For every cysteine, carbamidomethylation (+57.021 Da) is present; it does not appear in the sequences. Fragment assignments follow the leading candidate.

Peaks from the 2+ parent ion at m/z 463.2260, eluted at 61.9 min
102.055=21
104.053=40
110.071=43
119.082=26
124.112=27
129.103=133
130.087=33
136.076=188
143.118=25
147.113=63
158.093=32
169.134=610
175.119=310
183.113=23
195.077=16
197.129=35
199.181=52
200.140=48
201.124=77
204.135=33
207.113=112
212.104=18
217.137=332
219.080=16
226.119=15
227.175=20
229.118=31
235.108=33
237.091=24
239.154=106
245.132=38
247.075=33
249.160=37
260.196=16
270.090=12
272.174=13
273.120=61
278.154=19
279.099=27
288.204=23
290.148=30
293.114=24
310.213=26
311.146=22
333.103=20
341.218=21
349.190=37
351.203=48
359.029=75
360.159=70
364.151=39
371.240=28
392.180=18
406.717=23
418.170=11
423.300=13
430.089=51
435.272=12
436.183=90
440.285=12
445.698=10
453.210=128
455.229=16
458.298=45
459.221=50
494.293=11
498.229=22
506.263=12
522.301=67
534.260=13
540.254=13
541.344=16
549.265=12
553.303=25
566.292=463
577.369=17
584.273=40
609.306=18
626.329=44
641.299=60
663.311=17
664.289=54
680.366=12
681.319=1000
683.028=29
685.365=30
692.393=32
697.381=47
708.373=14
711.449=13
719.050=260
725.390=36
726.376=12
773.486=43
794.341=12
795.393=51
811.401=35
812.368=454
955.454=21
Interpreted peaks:
175.119	y(1) +R
290.148	y(2) +D
453.210	y(3) +Y
566.292	y(4) +L
681.319	y(5) +D
812.368	y(6) +M
245.132	b(2) +LM
360.159	b(3) +D
158.093	y(1)-NH3
273.120	y(2)-NH3
436.183	y(3)-NH3
549.265	y(4)-NH3
663.311	y(5)-H2O
664.289	y(5)-NH3
794.341	y(6)-H2O
455.229	b(4)-H2O
217.137	a(2)
201.124	internal DL-CO
219.080	internal MD-CO
229.118	internal DL
247.075	internal MD
279.099	internal YD
392.180	internal DLY
104.053	immonium M
136.076	immonium Y
Assignment: LMDLYDR
Reliability: 99%
Molecular formula: C40H64N10O13S; Calculated monoisotopic mass: 924.4375 Da; Matched intensity: 53%; Bonds covered: 6 of 6; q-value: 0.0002; Observed mass: 924.437 Da; Order not fixed by the main ion series: none

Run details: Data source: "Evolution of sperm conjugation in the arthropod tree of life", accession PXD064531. Sample details: organism: Cuerna striata; material: spermatostyles (pooled from several males); extract: SDS-PAGE gel slice, in-gel tryptic digest; fraction: gel slice 3. The protein sample was treated with trypsin for digestion. Spectra were acquired on Orbitrap Fusion Lumos.